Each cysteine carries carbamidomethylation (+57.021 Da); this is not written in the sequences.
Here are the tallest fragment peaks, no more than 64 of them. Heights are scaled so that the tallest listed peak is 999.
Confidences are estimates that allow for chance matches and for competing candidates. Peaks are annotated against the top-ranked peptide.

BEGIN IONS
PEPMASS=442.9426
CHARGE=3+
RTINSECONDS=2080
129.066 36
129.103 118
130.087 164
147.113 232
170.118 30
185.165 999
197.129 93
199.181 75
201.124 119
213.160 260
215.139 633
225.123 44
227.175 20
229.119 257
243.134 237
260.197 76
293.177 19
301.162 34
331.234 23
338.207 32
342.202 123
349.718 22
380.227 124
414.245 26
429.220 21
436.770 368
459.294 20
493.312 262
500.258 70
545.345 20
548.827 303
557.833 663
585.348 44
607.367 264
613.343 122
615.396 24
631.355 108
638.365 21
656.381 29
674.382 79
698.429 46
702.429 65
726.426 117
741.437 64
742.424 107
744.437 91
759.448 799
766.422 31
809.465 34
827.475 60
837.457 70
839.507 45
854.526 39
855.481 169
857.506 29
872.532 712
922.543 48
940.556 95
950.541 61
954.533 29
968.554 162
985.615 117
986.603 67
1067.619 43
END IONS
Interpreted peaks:
ion	m/z
y1-H2O+	129.103
y1-NH3+	130.087
y1+	147.113
a2+	185.165
int II-CO	199.181
int VE-CO	201.124
b2+	213.160
int EI-CO	215.139
int EI-H2O	225.123
int II	227.175
int VE	229.119
int EI	243.134
y2+	260.197
int GSR	301.162
y3+	331.234
b3+	342.202
y7++	380.227
int IGSR	414.245
int GSRQ	429.220
y8++	436.770
y4+	459.294
y9++	493.312
y10-H2O++	548.827
y10++	557.833
y11++	607.367
y5+	615.396
y6+	702.429
y7-H2O+	741.437
y7-NH3+	742.424
y7+	759.448
y8-H2O+	854.526
y8+	872.532
y9+	985.615
b10+	1067.619
Sequences that fit: {"LVEIIGSRQALK": "confident"}
Calculated mass: 1325.8031 Da | Precursor error: +2.2 ppm | Matched intensity: 80% | Backbone bonds with an ion: 11 of 11 | Stretches of unproven order: none

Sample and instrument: The origin of the sample is Homo sapiens. The protease used was trypsin. Fragmentation technique: HCD.